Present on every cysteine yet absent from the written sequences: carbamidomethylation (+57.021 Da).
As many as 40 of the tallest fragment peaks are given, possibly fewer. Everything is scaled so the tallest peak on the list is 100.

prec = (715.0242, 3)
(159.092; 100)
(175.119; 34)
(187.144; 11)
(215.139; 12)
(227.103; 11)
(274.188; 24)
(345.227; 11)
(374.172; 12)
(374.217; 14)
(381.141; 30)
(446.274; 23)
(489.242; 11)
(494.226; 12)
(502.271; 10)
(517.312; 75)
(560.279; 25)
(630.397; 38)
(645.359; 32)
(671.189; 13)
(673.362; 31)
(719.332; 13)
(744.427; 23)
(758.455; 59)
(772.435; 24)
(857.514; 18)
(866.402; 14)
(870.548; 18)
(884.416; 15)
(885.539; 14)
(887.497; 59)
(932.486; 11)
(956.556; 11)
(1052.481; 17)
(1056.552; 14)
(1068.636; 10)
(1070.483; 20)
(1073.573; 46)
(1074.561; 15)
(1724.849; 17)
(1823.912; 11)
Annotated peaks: y1 +R at 175.119 | y2 +V at 274.188 | y3 +A at 345.227 | y4 +T at 446.274 | y5 +A at 517.312 | y6 +I at 630.397 | y7 +Q at 758.455 | y8 +E at 887.497 | y9 +W at 1073.573 | b8 at 884.416 | y9-NH3 at 1056.552 | b4-NH3 at 381.141 | b5-NH3 at 494.226 | b7-H2O at 719.332 | b8-H2O at 866.402 | b9-H2O at 1052.481 | int(PE) at 227.103 | int(PEF) at 374.172 | imm. W at 159.092
Suggested sequence: QPGDLPEFWWEQIATAVR, high
Mods: none
Molecular formula: C100H143N25O28
Calculated mass: 2142.0534 Da
Precursor mass error: -1.2 ppm
Explained intensity: 63%
Backbone bonds with an ion: 10 of 17
From protein: DUF1611 domain-containing protein (SRIMR7_33125, A0ABY3Z9L2)
Species: Streptomyces rimosus
Measured neutral mass: 2142.051 Da
Order not shown by the fragments: Q1-F8

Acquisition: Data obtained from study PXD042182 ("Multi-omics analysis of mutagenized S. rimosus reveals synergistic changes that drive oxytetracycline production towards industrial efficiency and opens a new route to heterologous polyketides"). The specimen is from Streptomyces rimosus subsp. rimosus. Conditions of this sample: material: cells. Protease for the digest: trypsin. Data were collected on Q Exactive HF. Charge deconvolution was applied to those fragments whose charge was readable.